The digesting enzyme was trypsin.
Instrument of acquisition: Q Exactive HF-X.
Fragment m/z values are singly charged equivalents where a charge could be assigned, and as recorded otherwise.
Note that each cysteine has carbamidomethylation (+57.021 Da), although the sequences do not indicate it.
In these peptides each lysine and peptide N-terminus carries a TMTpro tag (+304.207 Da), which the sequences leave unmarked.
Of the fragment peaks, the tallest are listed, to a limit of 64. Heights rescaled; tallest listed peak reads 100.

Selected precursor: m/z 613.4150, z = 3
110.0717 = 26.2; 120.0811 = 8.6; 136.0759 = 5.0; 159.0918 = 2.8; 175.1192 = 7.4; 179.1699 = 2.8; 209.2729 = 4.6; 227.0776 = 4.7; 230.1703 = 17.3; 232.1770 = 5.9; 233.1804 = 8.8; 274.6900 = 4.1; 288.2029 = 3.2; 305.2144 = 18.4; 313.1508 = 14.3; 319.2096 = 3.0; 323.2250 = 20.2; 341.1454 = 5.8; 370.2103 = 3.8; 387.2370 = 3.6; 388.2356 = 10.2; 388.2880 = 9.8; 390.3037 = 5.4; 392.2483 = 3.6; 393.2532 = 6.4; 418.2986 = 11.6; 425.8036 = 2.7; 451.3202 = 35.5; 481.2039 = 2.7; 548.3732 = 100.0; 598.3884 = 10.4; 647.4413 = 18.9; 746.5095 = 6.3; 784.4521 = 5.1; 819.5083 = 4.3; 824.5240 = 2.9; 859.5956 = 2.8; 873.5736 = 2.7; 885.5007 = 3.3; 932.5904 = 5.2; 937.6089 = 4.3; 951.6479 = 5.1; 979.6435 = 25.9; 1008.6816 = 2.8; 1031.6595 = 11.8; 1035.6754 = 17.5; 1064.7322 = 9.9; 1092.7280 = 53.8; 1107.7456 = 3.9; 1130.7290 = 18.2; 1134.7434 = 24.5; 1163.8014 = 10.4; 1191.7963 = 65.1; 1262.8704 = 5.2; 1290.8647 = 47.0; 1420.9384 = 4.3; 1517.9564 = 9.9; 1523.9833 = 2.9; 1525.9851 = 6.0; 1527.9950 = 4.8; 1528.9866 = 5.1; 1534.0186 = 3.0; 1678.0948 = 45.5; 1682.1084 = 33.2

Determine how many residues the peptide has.
8 residues in total.

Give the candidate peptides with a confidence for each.
LKELVVPK (99%)

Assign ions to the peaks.
274.69 y2++, 305.21 intact tag, 390.30 a1+, 418.30 b1+, 425.80 b2++, 451.32 y1+, 548.37 y2+, 647.44 y3+, 746.51 y4+, 859.60 y5+, 951.65 a3+, 979.64 b3+, 1064.73 a4+, 1092.73 b4+, 1163.80 a5+, 1191.80 b5+, 1262.87 a6+, 1290.86 b6+, 1420.94 y7+

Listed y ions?
y1, y2, y3, y4, y5 and y7.

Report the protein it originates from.
Lon protease homolog, mitochondrial (LONP1, A0A9F2QZN8), residues 437 to 444.

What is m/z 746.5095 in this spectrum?
The peak at m/z 746.5095 comes from y4+, that is, the last 4 residues (VVPK), charge 1+.